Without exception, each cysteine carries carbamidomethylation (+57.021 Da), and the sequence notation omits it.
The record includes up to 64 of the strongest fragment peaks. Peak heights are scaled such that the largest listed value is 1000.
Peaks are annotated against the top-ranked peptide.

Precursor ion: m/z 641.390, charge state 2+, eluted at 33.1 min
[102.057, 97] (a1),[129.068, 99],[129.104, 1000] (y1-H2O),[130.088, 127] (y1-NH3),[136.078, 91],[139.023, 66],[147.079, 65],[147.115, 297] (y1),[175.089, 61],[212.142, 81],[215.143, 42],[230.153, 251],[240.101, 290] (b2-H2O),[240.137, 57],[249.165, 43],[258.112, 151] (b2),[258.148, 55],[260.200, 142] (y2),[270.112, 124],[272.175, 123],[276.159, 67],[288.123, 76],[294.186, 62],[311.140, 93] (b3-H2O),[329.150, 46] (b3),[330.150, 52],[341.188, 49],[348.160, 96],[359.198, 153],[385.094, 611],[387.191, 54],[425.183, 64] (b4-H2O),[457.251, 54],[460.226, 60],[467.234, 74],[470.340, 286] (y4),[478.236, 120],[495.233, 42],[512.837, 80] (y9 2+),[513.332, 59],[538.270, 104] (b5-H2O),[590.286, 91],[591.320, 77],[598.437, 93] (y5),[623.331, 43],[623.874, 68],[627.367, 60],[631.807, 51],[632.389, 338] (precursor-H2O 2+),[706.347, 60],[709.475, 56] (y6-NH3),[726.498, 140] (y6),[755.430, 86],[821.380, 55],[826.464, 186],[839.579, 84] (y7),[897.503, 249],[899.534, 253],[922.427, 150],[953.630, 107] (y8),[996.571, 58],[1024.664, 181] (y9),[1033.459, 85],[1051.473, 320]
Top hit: EQANIQKPLLK
Conf.: 99%
Could also be: nothing close
Modified residues: none | Chemical formula: C57H100N16O17 | Calculated monoisotopic mass: 1280.7452 Da | Explained intensity: 45% | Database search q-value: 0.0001 | From protein: Daptomycin-sensing surface protein LiaX (liaX, A0AAW9JQL8) | Species: Carnobacterium maltaromaticum | Order taken from the database: E1-Q2, P8-L9
Probable co-eluting peptide: ASEVAAQNQLPR (2+, m/z 642.35): 272.18 [y2]; 288.12 [b3]; 387.19 [b4]; 627.37 [y5]; 755.43 [y6]; 826.46 [y7]; 897.50 [y8]; 996.57 [y9]

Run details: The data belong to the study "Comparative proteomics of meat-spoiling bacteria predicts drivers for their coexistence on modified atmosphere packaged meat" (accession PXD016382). The protease used was trypsin. Setup: Q Exactive HF-X, HCD.